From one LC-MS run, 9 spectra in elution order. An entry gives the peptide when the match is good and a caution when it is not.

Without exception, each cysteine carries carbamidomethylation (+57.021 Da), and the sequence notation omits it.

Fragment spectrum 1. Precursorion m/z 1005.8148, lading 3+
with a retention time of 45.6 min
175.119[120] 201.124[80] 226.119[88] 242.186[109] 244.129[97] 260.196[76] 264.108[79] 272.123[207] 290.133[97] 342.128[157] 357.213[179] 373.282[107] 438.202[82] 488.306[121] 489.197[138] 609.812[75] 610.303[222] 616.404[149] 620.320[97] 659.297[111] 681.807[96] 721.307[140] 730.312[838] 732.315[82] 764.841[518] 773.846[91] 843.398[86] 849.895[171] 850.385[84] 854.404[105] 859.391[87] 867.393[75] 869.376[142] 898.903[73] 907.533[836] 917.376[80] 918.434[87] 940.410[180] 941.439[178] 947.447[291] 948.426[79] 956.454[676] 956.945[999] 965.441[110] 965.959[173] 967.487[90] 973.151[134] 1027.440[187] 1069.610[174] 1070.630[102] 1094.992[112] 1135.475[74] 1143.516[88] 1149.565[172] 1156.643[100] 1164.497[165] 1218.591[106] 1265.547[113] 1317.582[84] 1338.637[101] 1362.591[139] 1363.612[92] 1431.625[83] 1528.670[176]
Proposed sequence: IKN[Deamidated]GHS[Phospho]PERPTASDCQSPENIKDILK
Confidence in the match: 90%
Monoisotopic mass: 3014.4169 Da | Bond coverage: 9 of 25 | Source protein: Golgin A2 (Golga2, A0A6I8MX07) | Position in protein: 50-75 | Neutral mass: 3014.423 Da
Peak identities: 357.213 (b3) | 1069.610 (y9) | 1149.565 (y20 2+) | 616.404 (y5) | 973.151 (p-H3PO4 3+) | 488.306 (y4) | 1094.992 (b20-H3PO4 2+) | 242.186 (b2) | 373.282 (y3) | 1338.637 (y24-H3PO4 2+) | 1156.643 (y10) | 620.320 (b6-H3PO4) | 260.196 (y2) | 1135.475 (b20-NH3 2+)

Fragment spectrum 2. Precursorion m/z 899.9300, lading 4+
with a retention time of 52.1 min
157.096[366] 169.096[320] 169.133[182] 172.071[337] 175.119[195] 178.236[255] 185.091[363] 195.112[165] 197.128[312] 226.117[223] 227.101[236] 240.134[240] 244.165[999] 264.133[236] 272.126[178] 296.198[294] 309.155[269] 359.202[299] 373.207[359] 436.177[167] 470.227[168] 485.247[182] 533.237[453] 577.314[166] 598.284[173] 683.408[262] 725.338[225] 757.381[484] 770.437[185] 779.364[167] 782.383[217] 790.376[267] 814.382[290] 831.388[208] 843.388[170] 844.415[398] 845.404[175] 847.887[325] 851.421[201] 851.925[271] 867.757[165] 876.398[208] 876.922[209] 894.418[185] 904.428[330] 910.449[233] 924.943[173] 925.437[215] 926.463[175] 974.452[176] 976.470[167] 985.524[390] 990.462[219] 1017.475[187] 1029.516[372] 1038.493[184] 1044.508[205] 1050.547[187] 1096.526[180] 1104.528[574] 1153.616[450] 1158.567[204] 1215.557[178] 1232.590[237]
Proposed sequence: SPSPPPDGS[Phospho]PAATPEIRVNHEPEPASGASPGATIPK via the M+1 peak
Confidence in the match: 25%
Close rivals: SPSPPPDGSPAAT[Phospho]PEIRVNHEPEPASGASPGATIPK via the M+1 peak (15%); SPSPPPDGSPAAT[Phospho]PEIRVN[Deamidated]HEPEPASGASPGATIPK (10%); something unlisted (50%)
Neutral mass: 3595.691 Da (M+1 peak)
Peak identities, taking the likeliest candidate: 244.165 (y2) | 1153.616 (y13) | 985.524 (y11) | 157.096 (a2) | 185.091 (b2) | 683.408 (y7) | 240.134 (int(PAA)) | 226.117 (int(PGA)) | 770.437 (y8) | 272.126 (b3) | 577.314 (y13 2+)

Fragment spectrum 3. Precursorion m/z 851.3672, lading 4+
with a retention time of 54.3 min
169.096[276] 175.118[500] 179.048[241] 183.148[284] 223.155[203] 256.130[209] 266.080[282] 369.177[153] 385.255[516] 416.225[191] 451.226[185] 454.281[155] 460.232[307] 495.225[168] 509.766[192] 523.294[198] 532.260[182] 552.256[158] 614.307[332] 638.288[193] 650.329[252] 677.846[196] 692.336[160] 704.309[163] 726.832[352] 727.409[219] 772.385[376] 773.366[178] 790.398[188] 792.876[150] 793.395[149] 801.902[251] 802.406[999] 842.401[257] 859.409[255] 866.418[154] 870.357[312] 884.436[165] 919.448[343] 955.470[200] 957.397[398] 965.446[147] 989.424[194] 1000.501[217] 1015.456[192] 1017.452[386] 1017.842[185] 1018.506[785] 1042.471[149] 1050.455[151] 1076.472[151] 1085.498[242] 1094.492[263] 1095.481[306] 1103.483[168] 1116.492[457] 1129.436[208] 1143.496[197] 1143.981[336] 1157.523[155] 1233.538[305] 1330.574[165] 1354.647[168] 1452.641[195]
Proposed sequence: S[Phospho]KKYSDVEVPASVTGHSFASDGDSGTCS[Phospho]PLR via the M+1 peak
Confidence in the match: 50%
Close rivals: SKKYS[Phospho]DVEVPASVTGHSFASDGDSGTCS[Phospho]PLR via the M+1 peak (40%)
The peaks do not settle the modification site.
Source protein: Alpha-adducin (Add1, Q9QYC0) | Position in protein: 404-434 | Neutral mass: 3401.440 Da (M+1 peak)
Peak identities, taking the likeliest candidate: 1018.506 (b9-H3PO4) | 385.255 (y3) | 175.118 (y1) | 1116.492 (b9) | 957.397 (y8) | 772.385 (y7-H3PO4) | 726.832 (b13-H2O 2+) | 919.448 (b8-H3PO4) | 614.307 (y5-H3PO4) | 870.357 (y7) | 460.232 (b8-H3PO4 2+) | 1233.538 (y12-H3PO4) | 169.096 (int(PA)) | 1094.492 (y22-H3PO4 2+) | 859.409 (y8-H3PO4) | 256.130 (int(PAS)) | 1129.436 (y10) | 1143.496 (y22 2+) | 509.766 (b9-H3PO4 2+) | 790.398 (b7-H3PO4) | 552.256 (y4) | 454.281 (y4-H3PO4)

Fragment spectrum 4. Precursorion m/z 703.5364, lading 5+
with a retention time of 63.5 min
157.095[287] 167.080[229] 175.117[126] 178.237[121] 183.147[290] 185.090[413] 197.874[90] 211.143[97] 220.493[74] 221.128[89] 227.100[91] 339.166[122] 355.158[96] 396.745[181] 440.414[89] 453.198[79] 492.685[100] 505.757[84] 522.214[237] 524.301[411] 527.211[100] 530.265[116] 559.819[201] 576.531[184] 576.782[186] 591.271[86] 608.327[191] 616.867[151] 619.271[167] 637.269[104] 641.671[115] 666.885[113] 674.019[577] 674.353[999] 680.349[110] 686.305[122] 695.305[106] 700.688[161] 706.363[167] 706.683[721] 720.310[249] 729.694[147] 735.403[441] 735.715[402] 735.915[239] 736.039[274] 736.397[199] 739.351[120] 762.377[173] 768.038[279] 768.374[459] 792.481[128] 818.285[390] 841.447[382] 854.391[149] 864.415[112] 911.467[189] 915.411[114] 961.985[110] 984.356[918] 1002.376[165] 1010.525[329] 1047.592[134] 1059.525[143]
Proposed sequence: T[Phospho]PSPPEEPSPLPSPT[Phospho]ASPN[Deamidated]HTLAPASPAPVRPR
Confidence in the match: 80%
Close rivals: something unlisted (20%)
Neutral mass: 3512.646 Da
Peak identities: 984.356 (b9-H2O) | 706.683 (y20 3+) | 768.374 (y22 3+ isotope) | 735.403 (y14 2+) | 524.301 (y10 2+) | 818.285 (b7) | 841.447 (y16 2+) | 1010.525 (y20-H3PO4 2+) | 768.038 (y22 3+) | 720.310 (b7-H3PO4) | 559.819 (y11 2+) | 911.467 (y18-H2O 2+) | 396.745 (y7 2+) | 1002.376 (b9) | 1059.525 (y20 2+) | 1047.592 (y10) | 792.481 (y7) | 175.117 (y1) | 666.885 (y13 2+) | 961.985 (y19-H3PO4 2+) | 591.271 (b6-H3PO4)

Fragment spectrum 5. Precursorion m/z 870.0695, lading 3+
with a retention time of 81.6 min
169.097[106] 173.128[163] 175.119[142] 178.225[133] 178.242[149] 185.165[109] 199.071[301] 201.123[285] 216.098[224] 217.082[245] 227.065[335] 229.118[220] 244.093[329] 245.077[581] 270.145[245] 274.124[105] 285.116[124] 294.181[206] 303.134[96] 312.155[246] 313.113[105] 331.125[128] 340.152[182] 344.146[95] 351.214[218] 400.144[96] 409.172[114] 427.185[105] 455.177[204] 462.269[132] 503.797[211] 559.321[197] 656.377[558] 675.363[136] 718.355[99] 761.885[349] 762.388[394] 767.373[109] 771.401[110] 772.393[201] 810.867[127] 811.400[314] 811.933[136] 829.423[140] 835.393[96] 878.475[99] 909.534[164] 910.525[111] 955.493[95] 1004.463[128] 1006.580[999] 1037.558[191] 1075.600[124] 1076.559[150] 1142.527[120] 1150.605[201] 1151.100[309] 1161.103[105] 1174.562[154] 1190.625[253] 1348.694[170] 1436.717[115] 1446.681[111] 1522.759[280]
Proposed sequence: EDIDQSSLVSSSADS[Phospho]PPRPPPAFK via the M+1 peak
Confidence in the match: 98%
Monoisotopic mass: 2606.1901 Da | Bond coverage: 10 of 23 | Source protein: Reticulon-4 (Rtn4, Q99P72) | Position in protein: 2-25 | Neutral mass: 2607.187 Da (M+1 peak)
Peak identities: 1006.580 (y9) | 245.077 (b2) | 656.377 (y6) | 762.388 (y15-H3PO4 2+ isotope) | 761.885 (y15-H3PO4 2+) | 227.065 (b2-H2O) | 244.093 (int(DQ)) | 201.123 (int(SL)) | 1522.759 (y15-H3PO4) | 1190.625 (y11-H3PO4) | 217.082 (a2) | 216.098 (int(QS)) | 229.118 (int(DI)) | 351.214 (int(PPR)) | 503.797 (y9 2+) | 294.181 (y2) | 455.177 (b4-H2O) | 559.321 (y5) | 340.152 (b3-H2O) | 1348.694 (y13-H3PO4) | 909.534 (y8) | 173.128 (int(SL-CO)) | 462.269 (y4) | 331.125 (int(DQS)) | 810.867 (y15 2+) | 1075.600 (y10-H3PO4) | 1446.681 (y13) | 767.373 (y14 2+) | 169.097 (int(PA)) | 313.113 (int(DQS-H2O)) | 344.146 (int(DID))

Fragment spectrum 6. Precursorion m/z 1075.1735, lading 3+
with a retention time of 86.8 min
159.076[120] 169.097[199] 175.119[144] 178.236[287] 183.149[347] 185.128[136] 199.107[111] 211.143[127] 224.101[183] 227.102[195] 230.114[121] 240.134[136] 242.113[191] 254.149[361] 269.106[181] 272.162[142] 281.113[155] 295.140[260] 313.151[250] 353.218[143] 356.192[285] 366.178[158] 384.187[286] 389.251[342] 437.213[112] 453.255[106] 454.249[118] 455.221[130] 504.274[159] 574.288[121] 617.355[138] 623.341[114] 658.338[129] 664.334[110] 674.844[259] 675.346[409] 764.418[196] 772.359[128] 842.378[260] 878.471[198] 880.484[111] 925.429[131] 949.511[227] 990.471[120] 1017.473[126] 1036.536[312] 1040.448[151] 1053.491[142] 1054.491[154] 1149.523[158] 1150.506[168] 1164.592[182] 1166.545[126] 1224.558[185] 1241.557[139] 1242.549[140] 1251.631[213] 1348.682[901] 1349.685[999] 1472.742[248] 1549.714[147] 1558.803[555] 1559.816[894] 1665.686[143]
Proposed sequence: MHSSVTQATQTS[Phospho]PEVPLPSQSANFLDITR via the M+1 peak
Confidence in the match: 55%
Close rivals: MHSSVTQAT[Phospho]QTSPEVPLPSQSANFLDITR via the M+1 peak (15%); MHSSVTQATQT[Phospho]SPEVPLPSQSANFLDITR via the M+1 peak (15%); MHS[Phospho]SVTQATQTSPEVPLPSQSANFLDITR via the M+1 peak (5%)
The peaks do not settle the modification site.
Source protein: Bridge-like lipid transfer protein family member 3B (Bltp3b, A2RSJ4) | Position in protein: 1389-1417 | Neutral mass: 3222.499 Da (M+1 peak)
Peak identities, taking the likeliest candidate: 1349.685 (y12 isotope) | 1348.682 (y12) | 1559.816 (y14 isotope) | 1558.803 (y14) | 675.346 (y12 2+ isotope) | 389.251 (y3) | 1036.536 (y9) | 295.140 (int(PSQ-H2O)) | 842.378 (b8) | 674.844 (y12 2+) | 313.151 (int(PSQ)) | 949.511 (y8) | 1251.631 (y11) | 878.471 (y7) | 764.418 (y6) | 1164.592 (y10) | 269.106 (b2) | 504.274 (y4) | 175.119 (y1) | 1241.557 (b12-H3PO4) | 617.355 (y5) | 925.429 (b9-H2O) | 1017.473 (y18-NH3 2+) | 574.288 (y10-NH3 2+)

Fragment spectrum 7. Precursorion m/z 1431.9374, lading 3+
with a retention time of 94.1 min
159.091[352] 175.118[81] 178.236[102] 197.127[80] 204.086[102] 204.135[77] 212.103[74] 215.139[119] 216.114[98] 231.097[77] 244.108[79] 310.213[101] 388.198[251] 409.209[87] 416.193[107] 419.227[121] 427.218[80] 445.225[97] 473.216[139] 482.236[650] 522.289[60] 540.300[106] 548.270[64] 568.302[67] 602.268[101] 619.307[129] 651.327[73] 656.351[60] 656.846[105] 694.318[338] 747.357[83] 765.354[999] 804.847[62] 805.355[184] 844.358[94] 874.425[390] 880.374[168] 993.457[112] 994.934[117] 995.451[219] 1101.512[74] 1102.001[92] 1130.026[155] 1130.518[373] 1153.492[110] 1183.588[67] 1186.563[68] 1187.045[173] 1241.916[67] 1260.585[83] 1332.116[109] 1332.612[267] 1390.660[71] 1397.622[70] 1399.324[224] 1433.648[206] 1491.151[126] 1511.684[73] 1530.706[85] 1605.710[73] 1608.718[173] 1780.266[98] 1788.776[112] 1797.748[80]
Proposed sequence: ATGWWS[Phospho]SDDNLDSDSGFLGGRPPGEPGGPFCLDAPDGSYR via the M+1 peak
Confidence in the match: 30%
Close rivals: ATGWWSS[Phospho]DDNLDSDSGFLGGRPPGEPGGPFCLDAPDGSYR via the M+1 peak (30%); ATGWWSSDDNLDS[Phospho]DSGFLGGRPPGEPGGPFCLDAPDGSYR via the M+1 peak (20%); ATGWWSS[Phospho]DDN[Deamidated]LDSDSGFLGGRPPGEPGGPFCLDAPDGSYR (5%); something unlisted (15%)
Source protein: Disks large-associated protein 3 (Dlgap3, Q6PFD5) | Position in protein: 256-295 | Neutral mass: 4292.790 Da (M+1 peak)
Peak identities, taking the likeliest candidate: 765.354 (y7) | 482.236 (y4) | 1130.518 (y22 2+ isotope) | 159.091 (immonium W) | 694.318 (y6) | 1332.612 (y26 2+ isotope) | 388.198 (a4) | 805.355 (y15 2+ isotope) | 1608.718 (y15) | 880.374 (y8) | 1130.026 (y22 2+) | 994.934 (y19 2+) | 993.457 (y9) | 1153.492 (y10) | 1332.116 (y26 2+) | 416.193 (b4) | 602.268 (b5) | 216.114 (int(GW-CO)) | 747.357 (y7-H2O) | 175.118 (y1) | 244.108 (int(GW)) | 212.103 (b3-H2O) | 1101.512 (y21 2+) | 1511.684 (y14) | 1397.622 (y12) | 1186.563 (y23 2+) | 804.847 (y15 2+)

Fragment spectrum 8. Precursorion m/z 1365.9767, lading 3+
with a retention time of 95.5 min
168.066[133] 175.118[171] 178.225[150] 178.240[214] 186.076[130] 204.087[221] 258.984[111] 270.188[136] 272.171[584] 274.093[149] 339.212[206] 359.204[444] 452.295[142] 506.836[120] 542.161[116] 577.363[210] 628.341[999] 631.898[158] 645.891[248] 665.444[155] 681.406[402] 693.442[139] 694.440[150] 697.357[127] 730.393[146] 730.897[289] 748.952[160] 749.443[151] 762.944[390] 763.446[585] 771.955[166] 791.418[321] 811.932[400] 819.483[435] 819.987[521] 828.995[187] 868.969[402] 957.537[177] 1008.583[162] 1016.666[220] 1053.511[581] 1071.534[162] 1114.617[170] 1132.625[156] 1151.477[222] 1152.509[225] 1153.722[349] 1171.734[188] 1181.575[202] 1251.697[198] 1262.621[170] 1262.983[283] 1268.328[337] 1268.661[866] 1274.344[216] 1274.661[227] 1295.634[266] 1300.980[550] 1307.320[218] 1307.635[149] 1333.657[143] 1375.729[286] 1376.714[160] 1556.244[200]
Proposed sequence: RLS[Phospho]LQLPILHHAYLPSIGGVDASCVS[Phospho]PCVS[Phospho]PTASPR
Confidence in the match: 65%
Close rivals: RLS[Phospho]LQLPILHHAYLPS[Phospho]IGGVDASCVSPCVS[Phospho]PTASPR (15%); RLS[Phospho]LQLPILHHAYLPSIGGVDAS[Phospho]CVSPCVS[Phospho]PTASPR (10%)
The peaks do not settle the modification site.
Source protein: Gamma-aminobutyric acid type B receptor subunit 2 (Gabbr2, Q80T41) | Position in protein: 890-925 | Neutral mass: 4094.908 Da
Peak identities, taking the likeliest candidate: 628.341 (y6) | 763.446 (b13-H3PO4 2+ isotope) | 272.171 (y2) | 1053.511 (y10-H3PO4) | 819.987 (b14-H3PO4 2+ isotope) | 359.204 (y3) | 819.483 (b14-H3PO4 2+) | 681.406 (b12-H3PO4 2+) | 811.932 (b13 2+) | 762.944 (b13-H3PO4 2+) | 1153.722 (b10-H3PO4) | 791.418 (b6) | 645.891 (b11-H3PO4 2+) | 1151.477 (y10) | 1016.666 (b9-H3PO4) | 577.363 (b10-H3PO4 2+) | 339.212 (b3-H3PO4) | 1251.697 (b10) | 175.118 (y1) | 730.393 (b12 2+) | 452.295 (b4-H3PO4) | 693.442 (b6-H3PO4) | 270.188 (b2) | 697.357 (y7-H3PO4)

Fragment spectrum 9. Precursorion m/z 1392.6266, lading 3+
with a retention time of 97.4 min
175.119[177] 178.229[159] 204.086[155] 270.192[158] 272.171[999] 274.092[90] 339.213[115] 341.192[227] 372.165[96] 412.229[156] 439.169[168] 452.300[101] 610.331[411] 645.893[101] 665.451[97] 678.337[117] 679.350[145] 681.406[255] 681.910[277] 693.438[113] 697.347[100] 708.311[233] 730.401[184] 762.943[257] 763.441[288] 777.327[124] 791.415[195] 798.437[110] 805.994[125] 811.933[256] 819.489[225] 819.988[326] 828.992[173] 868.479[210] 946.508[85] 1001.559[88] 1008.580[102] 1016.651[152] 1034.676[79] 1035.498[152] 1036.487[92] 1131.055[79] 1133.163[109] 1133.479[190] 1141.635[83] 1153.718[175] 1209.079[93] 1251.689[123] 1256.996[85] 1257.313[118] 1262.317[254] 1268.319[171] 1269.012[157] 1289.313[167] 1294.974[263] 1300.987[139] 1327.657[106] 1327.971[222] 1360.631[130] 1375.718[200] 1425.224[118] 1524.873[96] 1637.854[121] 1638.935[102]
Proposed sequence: RLS[Phospho]LQLPILHHAYLPSIGGVDASCVS[Phospho]PCVS[Phospho]PTAS[Phospho]PR
Confidence in the match: 70%
Close rivals: RLS[Phospho]LQLPILHHAYLPSIGGVDAS[Phospho]CVSPCVS[Phospho]PTAS[Phospho]PR (15%); RLS[Phospho]LQLPILHHAYLPS[Phospho]IGGVDASCVSPCVS[Phospho]PTAS[Phospho]PR (10%)
The peaks do not settle the modification site.
Source protein: Gamma-aminobutyric acid type B receptor subunit 2 (Gabbr2, Q80T41) | Position in protein: 890-925 | Neutral mass: 4174.858 Da
Peak identities, taking the likeliest candidate: 272.171 (y2) | 610.331 (y6-H3PO4) | 819.988 (b14-H3PO4 2+ isotope) | 763.441 (b13-H3PO4 2+ isotope) | 681.910 (b12-H3PO4 2+ isotope) | 762.943 (b13-H3PO4 2+) | 811.933 (b13 2+) | 681.406 (b12-H3PO4 2+) | 708.311 (y6) | 341.192 (y3-H3PO4) | 819.489 (b14-H3PO4 2+) | 868.479 (b14 2+) | 791.415 (b6) | 1133.479 (y10-H3PO4) | 730.401 (b12 2+) | 175.119 (y1) | 1153.718 (b10-H3PO4) | 439.169 (y3) | 270.192 (b2) | 1269.012 (y23-NH3 2+) | 412.229 (y4-H3PO4) | 1016.651 (b9-H3PO4) | 777.327 (y7-H3PO4) | 1251.689 (b10) | 678.337 (b5) | 339.213 (b3-H3PO4) | 693.438 (b6-H3PO4) | 452.300 (b4-H3PO4) | 645.893 (b11-H3PO4 2+) | 372.165 (int(HAY)) | 1524.873 (b13-H3PO4) | 1001.559 (b8)

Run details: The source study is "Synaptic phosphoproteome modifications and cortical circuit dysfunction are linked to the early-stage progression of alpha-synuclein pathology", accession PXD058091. Sampled organism(s): Mus musculus. Conditions of this sample: strain: C57; material: sensorimotor cortex homogenate; treatment: alpha-synuclein preformed fibrils; time: 3 months post-injection; extract: phosphopeptide enrichment (PolyMAC). Protein cleavage by trypsin. Acquired on Orbitrap Fusion Lumos with HCD.